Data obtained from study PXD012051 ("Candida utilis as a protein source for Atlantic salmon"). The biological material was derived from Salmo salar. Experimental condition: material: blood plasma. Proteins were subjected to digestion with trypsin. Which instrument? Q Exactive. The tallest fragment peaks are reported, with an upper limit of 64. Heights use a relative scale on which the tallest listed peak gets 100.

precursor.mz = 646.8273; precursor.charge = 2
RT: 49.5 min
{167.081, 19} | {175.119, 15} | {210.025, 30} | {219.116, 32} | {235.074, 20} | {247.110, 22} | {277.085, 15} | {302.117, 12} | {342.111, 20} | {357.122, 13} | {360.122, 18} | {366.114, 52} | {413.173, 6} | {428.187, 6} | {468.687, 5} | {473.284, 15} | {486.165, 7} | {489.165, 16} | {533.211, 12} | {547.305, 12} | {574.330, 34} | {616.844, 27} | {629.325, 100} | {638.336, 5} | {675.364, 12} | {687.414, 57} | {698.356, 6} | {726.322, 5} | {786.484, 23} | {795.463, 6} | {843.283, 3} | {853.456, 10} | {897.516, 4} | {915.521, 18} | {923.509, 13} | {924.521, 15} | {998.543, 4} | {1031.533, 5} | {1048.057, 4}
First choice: ETM[Oxidation]EVLTGQIR
Chance of being right: 0.99
From protein: Sex hormone-binding globulin (shbg, A0A1S3N6W1)
Protein positions: 158-168
Protein's organism: Salmo salar
Peaks accounted for: 175.119 [y1+], 473.284 [y4+], 574.330 [y5+], 687.414 [y6+], 786.484 [y7+], 915.521 [y8+], 897.516 [y8-H2O+], 360.122 [b3-H2O+], 489.165 [b4-H2O+]